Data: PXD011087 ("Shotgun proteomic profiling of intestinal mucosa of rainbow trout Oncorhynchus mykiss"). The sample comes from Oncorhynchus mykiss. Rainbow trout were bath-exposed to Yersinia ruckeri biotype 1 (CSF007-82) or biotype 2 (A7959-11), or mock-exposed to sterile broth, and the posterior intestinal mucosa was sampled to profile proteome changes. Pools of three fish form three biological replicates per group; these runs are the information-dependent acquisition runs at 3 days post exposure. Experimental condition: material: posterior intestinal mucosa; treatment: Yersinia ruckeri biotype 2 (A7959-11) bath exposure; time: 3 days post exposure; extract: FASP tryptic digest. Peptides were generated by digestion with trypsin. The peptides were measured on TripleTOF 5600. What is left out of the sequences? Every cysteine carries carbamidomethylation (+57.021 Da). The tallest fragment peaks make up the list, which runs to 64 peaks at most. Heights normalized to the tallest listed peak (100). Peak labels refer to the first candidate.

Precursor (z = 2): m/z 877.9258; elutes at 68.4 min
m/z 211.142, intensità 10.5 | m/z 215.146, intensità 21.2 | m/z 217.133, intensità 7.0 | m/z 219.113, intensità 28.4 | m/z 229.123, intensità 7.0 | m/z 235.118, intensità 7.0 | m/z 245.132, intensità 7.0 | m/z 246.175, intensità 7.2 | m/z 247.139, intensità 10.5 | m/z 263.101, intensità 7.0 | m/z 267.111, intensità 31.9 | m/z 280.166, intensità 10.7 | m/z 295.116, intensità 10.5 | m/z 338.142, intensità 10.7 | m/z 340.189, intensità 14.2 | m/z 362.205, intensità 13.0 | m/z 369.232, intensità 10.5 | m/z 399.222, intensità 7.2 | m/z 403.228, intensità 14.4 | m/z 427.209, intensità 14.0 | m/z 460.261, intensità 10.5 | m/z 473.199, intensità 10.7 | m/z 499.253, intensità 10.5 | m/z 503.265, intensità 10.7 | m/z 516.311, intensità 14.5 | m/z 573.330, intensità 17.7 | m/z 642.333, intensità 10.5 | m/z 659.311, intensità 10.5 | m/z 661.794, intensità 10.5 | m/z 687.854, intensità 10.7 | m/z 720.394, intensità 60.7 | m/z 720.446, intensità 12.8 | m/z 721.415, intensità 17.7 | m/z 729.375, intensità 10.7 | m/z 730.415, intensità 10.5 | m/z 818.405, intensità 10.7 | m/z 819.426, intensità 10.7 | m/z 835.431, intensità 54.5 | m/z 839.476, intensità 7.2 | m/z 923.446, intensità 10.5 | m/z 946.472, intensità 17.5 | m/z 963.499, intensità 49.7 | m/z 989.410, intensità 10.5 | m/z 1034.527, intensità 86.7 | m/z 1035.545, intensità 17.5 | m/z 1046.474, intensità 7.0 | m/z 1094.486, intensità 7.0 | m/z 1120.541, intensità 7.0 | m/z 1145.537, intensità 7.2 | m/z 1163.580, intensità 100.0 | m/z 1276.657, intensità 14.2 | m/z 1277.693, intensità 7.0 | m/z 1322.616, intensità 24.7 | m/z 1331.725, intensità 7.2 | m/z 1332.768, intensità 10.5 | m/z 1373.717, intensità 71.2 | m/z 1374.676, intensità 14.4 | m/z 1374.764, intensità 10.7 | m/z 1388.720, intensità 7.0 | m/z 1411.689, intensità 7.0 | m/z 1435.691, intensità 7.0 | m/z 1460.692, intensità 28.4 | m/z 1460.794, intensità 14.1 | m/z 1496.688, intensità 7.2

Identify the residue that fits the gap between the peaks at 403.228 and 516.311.
The gap equals 113.083 and corresponds to leucine or isoleucine (L/I), which has a residue mass of 113.084.

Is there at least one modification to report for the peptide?
Negative.

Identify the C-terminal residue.
R, that is, arginine.

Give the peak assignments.
403.23 -> y(3) +IDR; 516.31 -> y(4) +I; 573.33 -> y(5) +G; 720.39 -> y(6) +F; 835.43 -> y(7) +D; 963.50 -> y(8) +Q; 1034.53 -> y(9) +A; 1163.58 -> y(10) +E; 1276.66 -> y(11) +I; 1373.72 -> y(12) +P; 295.12 -> b(2) +YM; 818.41 -> y(7)-NH3; 946.47 -> y(8)-NH3; 1145.54 -> y(10)-H2O; 263.10 -> internal DF; 340.19 -> internal PIE; 399.22 -> internal GIID

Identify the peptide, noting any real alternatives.
YMSPIEAQDFGIIDR 0.99

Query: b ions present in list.
b2.

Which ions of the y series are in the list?
y3, y4, y5, y6, y7, y8, y9, y10, y11 and y12.

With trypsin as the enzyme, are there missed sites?
No, none.

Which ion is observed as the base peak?
Peak m/z 1163.580 -> y(10): the last 10 residues (EAQDFGIIDR), charge 1+.